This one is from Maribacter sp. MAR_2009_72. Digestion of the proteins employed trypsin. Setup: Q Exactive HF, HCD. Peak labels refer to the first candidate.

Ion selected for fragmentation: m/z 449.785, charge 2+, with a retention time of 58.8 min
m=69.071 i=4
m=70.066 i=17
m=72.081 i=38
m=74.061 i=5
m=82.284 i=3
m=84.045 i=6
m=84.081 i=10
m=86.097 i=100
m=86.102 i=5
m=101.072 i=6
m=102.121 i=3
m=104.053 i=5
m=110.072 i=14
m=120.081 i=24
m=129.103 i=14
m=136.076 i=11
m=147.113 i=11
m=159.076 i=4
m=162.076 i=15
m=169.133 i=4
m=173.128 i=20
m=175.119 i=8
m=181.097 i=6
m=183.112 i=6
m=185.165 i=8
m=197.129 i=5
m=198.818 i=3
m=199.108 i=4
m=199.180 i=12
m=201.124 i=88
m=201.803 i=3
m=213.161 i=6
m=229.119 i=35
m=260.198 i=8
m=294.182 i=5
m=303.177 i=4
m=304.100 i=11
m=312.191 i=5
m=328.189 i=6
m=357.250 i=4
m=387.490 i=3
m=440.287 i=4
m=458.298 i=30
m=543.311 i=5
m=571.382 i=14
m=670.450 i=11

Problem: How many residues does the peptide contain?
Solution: The peptide has 8 residues.

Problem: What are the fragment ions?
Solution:
147.11 → y1 +K
260.20 → y2 +L
458.30 → y4 +PT
571.38 → y5 +L
670.45 → y6 +V
229.12 → b2 +DL
328.19 → b3 +V
129.10 → y1-H2O
440.29 → y4-H2O
201.12 → a2
181.10 → internal PT-H2O
185.17 → internal LV-CO
199.11 → internal PT
213.16 → internal LV
294.18 → internal LPT-H2O
312.19 → internal LPT
70.07 → immonium P
72.08 → immonium V
74.06 → immonium T
84.08 → immonium K-NH3
86.10 → immonium L/I

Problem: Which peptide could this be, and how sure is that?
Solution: DLVLPTLK [99%]